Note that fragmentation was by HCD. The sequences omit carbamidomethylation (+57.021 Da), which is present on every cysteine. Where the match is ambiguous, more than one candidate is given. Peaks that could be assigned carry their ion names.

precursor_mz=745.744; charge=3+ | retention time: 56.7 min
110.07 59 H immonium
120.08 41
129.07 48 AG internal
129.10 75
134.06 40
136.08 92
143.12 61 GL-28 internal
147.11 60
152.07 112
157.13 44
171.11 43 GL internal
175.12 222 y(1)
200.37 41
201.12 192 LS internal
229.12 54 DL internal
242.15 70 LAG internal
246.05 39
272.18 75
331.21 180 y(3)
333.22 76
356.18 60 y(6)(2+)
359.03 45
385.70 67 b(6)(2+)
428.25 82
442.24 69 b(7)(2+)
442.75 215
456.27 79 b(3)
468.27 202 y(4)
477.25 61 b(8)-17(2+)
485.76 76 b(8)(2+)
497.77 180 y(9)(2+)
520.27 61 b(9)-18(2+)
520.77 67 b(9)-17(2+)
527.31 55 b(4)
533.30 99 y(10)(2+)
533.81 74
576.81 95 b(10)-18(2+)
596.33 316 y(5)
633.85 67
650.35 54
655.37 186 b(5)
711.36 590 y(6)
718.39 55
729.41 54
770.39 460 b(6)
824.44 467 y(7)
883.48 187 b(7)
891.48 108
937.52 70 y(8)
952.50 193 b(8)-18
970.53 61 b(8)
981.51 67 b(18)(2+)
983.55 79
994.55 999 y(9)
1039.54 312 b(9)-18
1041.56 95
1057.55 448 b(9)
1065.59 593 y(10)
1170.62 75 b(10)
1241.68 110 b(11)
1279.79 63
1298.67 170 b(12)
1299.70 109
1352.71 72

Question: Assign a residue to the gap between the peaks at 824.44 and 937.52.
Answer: gap=113.08; residue=leucine or isoleucine (L/I); residue mass=113.08

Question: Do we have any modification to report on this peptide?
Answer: None to report.

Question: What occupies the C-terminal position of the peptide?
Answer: R (arginine).

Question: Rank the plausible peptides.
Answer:
#1 RWIAQDLSSLAGLLDQHGVR | 0.99